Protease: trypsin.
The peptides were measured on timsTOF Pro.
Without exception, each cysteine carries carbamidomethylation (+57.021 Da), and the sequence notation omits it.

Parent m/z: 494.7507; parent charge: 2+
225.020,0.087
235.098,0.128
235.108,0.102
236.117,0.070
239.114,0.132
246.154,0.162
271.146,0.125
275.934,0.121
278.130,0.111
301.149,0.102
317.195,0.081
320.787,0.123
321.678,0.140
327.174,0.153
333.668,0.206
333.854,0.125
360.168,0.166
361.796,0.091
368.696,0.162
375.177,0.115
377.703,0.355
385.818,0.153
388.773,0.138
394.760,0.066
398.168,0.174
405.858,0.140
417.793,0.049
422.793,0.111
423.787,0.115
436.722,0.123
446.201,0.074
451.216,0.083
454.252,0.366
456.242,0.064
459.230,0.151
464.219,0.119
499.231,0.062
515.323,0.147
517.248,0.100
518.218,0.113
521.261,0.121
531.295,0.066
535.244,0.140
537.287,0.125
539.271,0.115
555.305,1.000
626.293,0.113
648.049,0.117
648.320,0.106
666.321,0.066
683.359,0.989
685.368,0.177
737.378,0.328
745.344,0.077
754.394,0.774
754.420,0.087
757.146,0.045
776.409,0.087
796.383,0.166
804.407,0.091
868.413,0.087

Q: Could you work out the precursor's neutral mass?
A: By the relation M = (m/z − 1.00728) × 2, M is 987.487 Da.

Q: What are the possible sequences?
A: AYAQTHAAR, probability 99%

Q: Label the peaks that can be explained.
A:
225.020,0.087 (none)
235.098,0.128 (none)
235.108,0.102 (b2)
236.117,0.070 (none)
239.114,0.132 (internal TH)
246.154,0.162 (y2)
271.146,0.125 (none)
275.934,0.121 (none)
278.130,0.111 (none)
301.149,0.102 (internal AQT)
317.195,0.081 (y3)
320.787,0.123 (none)
321.678,0.140 (none)
327.174,0.153 (none)
333.668,0.206 (y6-NH3²⁺)
333.854,0.125 (none)
360.168,0.166 (none)
361.796,0.091 (none)
368.696,0.162 (y7-H2O²⁺)
375.177,0.115 (none)
377.703,0.355 (y7²⁺)
385.818,0.153 (none)
388.773,0.138 (none)
394.760,0.066 (none)
398.168,0.174 (none)
405.858,0.140 (none)
417.793,0.049 (none)
422.793,0.111 (none)
423.787,0.115 (none)
436.722,0.123 (none)
446.201,0.074 (none)
451.216,0.083 (none)
454.252,0.366 (y4)
456.242,0.064 (none)
459.230,0.151 (y8²⁺)
464.219,0.119 (none)
499.231,0.062 (none)
515.323,0.147 (none)
517.248,0.100 (b5-H2O)
518.218,0.113 (b5-NH3)
521.261,0.121 (none)
531.295,0.066 (none)
535.244,0.140 (b5)
537.287,0.125 (y5-H2O)
539.271,0.115 (none)
555.305,1.000 (y5)
626.293,0.113 (none)
648.049,0.117 (none)
648.320,0.106 (none)
666.321,0.066 (y6-NH3)
683.359,0.989 (y6)
685.368,0.177 (none)
737.378,0.328 (y7-NH3)
745.344,0.077 (none)
754.394,0.774 (y7)
754.420,0.087 (none)
757.146,0.045 (none)
776.409,0.087 (none)
796.383,0.166 (b8-H2O)
804.407,0.091 (none)
868.413,0.087 (none)